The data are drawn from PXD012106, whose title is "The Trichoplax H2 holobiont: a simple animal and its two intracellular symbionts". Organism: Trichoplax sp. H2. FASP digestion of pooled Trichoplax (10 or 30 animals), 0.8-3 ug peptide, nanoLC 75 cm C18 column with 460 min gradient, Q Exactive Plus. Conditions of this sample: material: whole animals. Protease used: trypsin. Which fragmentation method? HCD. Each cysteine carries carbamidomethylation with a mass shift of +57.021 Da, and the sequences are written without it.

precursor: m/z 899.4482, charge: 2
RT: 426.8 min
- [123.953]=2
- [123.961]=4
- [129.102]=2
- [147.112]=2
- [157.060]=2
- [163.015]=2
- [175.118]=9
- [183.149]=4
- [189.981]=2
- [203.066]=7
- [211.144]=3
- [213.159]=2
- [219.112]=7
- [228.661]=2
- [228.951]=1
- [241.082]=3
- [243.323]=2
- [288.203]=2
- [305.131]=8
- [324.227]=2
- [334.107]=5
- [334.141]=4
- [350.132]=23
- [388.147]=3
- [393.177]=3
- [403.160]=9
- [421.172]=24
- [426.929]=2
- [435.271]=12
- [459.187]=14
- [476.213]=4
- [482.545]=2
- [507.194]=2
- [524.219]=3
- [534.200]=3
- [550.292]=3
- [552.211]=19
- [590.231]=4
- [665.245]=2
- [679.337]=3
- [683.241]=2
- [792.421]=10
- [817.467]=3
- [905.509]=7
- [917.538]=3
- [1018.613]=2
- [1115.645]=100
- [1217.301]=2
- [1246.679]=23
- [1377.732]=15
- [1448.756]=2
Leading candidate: SDFAMMPIILEDFLR
Confidence in the match: confident
Mods: none | Elemental formula: C82H128N18O23S2 | Monoisotopic mass: 1796.8841 Da | Share of listed intensity explained: 79% | Backbone bonds with an ion: 12 of 14 | Protein: Glutamine amidotransferase-like class 1 domain-containing protein 1 (TRIADDRAFT_63511, B3RLJ2) | Position in protein: 156-170 | Observed mass: 1796.882 Da | Order not fixed by the main ion series: S1-D2, P7-I8
Fragment ions: 175.118 = y1; 183.149 = internal-PI-CO; 203.066 = b2; 211.144 = internal-PI; 219.112 = internal-FA; 288.203 = y2; 324.227 = internal-PII; 334.141 = internal-DFA; 350.132 = b3; 393.177 = a4; 403.160 = b4-H2O; 421.172 = b4; 435.271 = y3; 524.219 = a5; 534.200 = b5-H2O; 550.292 = y4; 552.211 = b5; 665.245 = b6-H2O; 679.337 = y5; 683.241 = b6; 792.421 = y6; 905.509 = y7; 1115.645 = y9; 1246.679 = y10; 1377.732 = y11; 1448.756 = y12